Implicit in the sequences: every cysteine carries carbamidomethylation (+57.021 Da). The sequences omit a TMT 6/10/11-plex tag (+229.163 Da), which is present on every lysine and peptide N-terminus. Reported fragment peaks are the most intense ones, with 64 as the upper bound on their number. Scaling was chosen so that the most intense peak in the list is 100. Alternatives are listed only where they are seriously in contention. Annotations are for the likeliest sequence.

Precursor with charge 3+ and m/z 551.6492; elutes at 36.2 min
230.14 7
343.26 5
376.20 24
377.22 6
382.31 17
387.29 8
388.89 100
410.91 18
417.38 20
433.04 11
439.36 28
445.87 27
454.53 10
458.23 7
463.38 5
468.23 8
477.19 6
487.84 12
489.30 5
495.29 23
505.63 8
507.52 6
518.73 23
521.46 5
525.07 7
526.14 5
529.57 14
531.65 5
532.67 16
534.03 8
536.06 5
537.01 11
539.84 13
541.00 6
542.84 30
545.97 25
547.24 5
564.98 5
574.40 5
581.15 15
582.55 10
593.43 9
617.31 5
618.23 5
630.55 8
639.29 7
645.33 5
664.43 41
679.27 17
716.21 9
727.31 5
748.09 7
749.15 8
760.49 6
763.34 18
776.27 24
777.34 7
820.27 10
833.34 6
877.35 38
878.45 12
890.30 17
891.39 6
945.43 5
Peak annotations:
468.23 y4
679.27 y7 +PGG
776.27 y8 +P
388.89 y8^2
833.34 y9 +G
417.38 y9^2
890.30 y10 +G
445.87 y10^2
495.29 y11^2 +V
664.43 b4
763.34 b5 +V
382.31 b5^2
820.27 b6 +G
877.35 b7 +G
439.36 b7^2
487.84 b8^2 +P
593.43 b11^2 +PGG
547.24 b3-H2O
777.34 y8 13C
878.45 b7 13C
891.39 y10 13C
Suggested sequence: AYTVVGGPPGGPPVR (confidence 99%)
Molecular formula: C73[13C]4H122N19[15N]O20 | Monoisotopic mass: 1651.9249 Da | Precursor mass error: +0.5 ppm | Share of listed intensity explained: 53% | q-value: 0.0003 | Precursor neutral mass: 1651.926 Da | Residues the ladder does not order: A1-V4, P9-G11, P12-R15

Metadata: Source species: Homo sapiens. Conditions of this sample: material: cells (streptavidin-enriched proximity-labeled proteins); genotype: doxycycline-inducible AT1R-APEX overexpression; extract: biotin-streptavidin enrichment; method: TMT multiplexed labeling, Orbitrap. Cleavage enzyme: trypsin. Fragmentation: CID. Low-resolution MS/MS; allow 0.5 m/z on fragment masses.